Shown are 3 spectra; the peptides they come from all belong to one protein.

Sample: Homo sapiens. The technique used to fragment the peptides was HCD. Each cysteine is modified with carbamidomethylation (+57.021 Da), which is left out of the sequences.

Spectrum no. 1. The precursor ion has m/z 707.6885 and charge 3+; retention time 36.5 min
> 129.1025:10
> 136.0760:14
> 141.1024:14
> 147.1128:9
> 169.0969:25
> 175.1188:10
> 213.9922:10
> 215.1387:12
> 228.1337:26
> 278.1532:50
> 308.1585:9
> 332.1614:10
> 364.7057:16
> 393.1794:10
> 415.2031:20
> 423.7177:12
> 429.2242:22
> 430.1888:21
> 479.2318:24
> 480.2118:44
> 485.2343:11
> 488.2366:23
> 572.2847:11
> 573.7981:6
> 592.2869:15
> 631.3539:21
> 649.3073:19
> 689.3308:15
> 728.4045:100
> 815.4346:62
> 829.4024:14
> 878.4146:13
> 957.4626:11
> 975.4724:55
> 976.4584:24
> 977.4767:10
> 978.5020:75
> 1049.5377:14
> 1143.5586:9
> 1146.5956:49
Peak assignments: 175.1188: y1 | 631.3539: y5 | 728.4045: y6 | 364.7057: y6^2 | 815.4346: y7 | 978.5020: y8 | 1049.5377: y9 | 1146.5956: y10 | 573.7981: y10^2 | 429.2242: b4 | 592.2869: b5 | 649.3073: b6 | 975.4724: b9 | 488.2366: b9^2 | 1143.5586: b11 | 572.2847: b11^2 | 829.4024: b8-H2O | 415.2031: b8-H2O^2 | 957.4626: b9-H2O | 479.2318: b9-H2O^2 | 141.1024: internal PA-CO | 169.0969: internal PA | 332.1614: internal PAY | 136.0760: imm. Y
Best candidate: PPPHYGPTQPAYSPSQQLR
Certainty: very strong

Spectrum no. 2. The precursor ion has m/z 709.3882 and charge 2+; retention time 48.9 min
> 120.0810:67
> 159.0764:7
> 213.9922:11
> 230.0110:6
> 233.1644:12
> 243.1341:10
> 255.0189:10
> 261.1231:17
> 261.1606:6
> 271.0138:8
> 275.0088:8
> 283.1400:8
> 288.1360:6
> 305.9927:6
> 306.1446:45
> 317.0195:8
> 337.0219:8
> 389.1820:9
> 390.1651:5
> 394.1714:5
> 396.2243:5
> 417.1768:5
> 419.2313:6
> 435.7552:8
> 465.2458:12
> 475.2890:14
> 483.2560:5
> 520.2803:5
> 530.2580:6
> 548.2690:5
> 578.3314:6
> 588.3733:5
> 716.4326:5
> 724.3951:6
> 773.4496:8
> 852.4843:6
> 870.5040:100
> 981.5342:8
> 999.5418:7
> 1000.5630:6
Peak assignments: 475.2890: y4 | 588.3733: y5 | 716.4326: y7 | 773.4496: y8 | 870.5040: y9 | 435.7552: y9^2 | 999.5418: y10 | 159.0764: b2 | 306.1446: b3 | 419.2313: b4 | 548.2690: b5 | 852.4843: y9-H2O | 981.5342: y10-H2O | 288.1360: b3-H2O | 530.2580: b5-H2O | 520.2803: a5 | 233.1644: internal FL-CO | 243.1341: internal LQ[Deamidated] | 261.1606: internal FL | 283.1400: internal PGGA | 396.2243: internal PGGAL | 483.2560: internal PGGALS | 120.0810: imm. F
Best candidate: TGFLQ[Deamidated]PGGALSLQK
Certainty: very strong

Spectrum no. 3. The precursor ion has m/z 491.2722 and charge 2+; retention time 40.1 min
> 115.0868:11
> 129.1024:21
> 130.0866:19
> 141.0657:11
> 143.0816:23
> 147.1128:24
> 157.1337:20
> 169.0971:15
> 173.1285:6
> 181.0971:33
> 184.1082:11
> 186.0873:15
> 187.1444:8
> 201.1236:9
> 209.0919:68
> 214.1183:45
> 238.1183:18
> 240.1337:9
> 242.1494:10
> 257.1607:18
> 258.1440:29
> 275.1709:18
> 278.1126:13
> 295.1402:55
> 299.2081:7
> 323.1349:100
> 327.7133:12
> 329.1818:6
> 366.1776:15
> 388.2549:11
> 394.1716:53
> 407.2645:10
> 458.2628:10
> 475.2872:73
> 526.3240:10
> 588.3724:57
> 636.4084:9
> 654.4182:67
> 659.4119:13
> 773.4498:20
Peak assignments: 147.1128: y1 | 275.1709: y2 | 388.2549: y3 | 475.2872: y4 | 588.3724: y5 | 659.4119: y6 | 773.4498: y8 | 209.0919: b2 | 323.1349: b4 | 394.1716: b5 | 129.1024: y1-H2O | 130.0866: y1-NH3 | 257.1607: y2-H2O | 258.1440: y2-NH3 | 458.2628: y4-NH3 | 181.0971: a2 | 238.1183: a3 | 295.1402: a4 | 366.1776: a5 | 173.1285: internal LS-CO | 186.0873: internal GGA | 201.1236: internal LS | 242.1494: internal LQ | 329.1818: internal SLQ
Best candidate: [Gln->pyro-Glu]-QPGGALSLQK
Certainty: very strong

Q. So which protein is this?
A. G protein pathway suppressor 2 (GPS2, Q13227).

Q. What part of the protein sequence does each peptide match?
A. PPPHYGPTQPAYSPSQQLR (193-211), TGFLQPGGALSLQK (241-254), QPGGALSLQK (245-254).

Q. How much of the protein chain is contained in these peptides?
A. Coverage 10% (33/327 residues).